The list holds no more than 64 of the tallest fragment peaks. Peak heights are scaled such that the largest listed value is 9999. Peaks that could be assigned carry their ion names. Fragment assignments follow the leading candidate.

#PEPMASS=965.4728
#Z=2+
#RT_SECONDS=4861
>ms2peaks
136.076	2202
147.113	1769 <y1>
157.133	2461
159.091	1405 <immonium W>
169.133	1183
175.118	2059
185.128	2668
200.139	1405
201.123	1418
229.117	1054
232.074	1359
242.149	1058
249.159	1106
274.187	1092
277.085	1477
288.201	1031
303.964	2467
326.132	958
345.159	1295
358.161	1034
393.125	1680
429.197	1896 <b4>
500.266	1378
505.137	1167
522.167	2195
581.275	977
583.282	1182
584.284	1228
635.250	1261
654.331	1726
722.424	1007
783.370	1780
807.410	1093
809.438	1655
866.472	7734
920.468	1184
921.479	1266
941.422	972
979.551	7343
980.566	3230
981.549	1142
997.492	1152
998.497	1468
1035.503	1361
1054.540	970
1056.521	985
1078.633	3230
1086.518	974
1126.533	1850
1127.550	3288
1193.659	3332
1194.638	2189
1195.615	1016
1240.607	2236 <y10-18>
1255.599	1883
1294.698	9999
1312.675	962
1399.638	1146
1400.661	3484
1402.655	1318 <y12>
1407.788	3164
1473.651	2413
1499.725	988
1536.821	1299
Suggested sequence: LEADVSGRPPPTM(ox)EWTK (60%)
Neutral mass: 1928.931 Da

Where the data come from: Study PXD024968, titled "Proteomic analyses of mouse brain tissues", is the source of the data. The material is from Mus musculus. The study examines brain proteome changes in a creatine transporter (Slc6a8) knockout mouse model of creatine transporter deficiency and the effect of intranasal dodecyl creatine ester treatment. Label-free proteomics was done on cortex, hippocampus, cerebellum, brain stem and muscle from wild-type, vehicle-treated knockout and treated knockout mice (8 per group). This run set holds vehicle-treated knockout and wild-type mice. Protein cleavage by trypsin. Peptides were fragmented with HCD and the spectra were recorded on Q Exactive HF.